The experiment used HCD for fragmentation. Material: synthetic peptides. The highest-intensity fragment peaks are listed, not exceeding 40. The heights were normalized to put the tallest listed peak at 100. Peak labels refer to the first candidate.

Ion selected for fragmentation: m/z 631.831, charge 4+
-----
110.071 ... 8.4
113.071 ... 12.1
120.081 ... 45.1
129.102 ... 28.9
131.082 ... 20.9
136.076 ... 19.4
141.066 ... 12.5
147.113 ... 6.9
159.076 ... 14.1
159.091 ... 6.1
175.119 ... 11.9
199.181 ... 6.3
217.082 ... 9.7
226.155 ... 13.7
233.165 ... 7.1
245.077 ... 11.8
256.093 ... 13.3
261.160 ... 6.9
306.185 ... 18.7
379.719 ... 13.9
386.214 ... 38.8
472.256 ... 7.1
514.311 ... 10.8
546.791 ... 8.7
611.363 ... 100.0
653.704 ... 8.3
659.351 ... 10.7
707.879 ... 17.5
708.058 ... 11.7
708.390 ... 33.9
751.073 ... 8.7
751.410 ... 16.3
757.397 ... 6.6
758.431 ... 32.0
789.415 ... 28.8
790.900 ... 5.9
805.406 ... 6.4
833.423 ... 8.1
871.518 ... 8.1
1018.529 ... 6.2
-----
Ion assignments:
120.081,imm. F
131.082,a(2)
136.076,imm. Y
141.066,b(2)-H2O
159.076,b(2)
175.119,y(1)
217.082,internal-TD
226.155,internal-KP
233.165,internal-FI-CO
245.077,internal-DE
256.093,b(3)-H2O
261.160,internal-FI
306.185,y(5)++
379.719,y(6)++
386.214,y(3)
472.256,y(12)+++
514.311,y(4)
611.363,y(5)
653.704,y(16)+++
659.351,y(11)++
707.879,y(12)++
708.058,y(17)+++
751.073,y(18)+++
751.410,y(18)+++ isotope
758.431,y(6)
789.415,y(19)+++
871.518,y(7)
Peptide: GTDEYFIRKPPSDFLFPKPNR, 99%
Molecular formula: C118H174N30O32
Calculated mass: 2523.2910 Da
Matched intensity: 78%
Order not shown by the fragments: G1-T2, F6-K9, P11-F14, P19-N20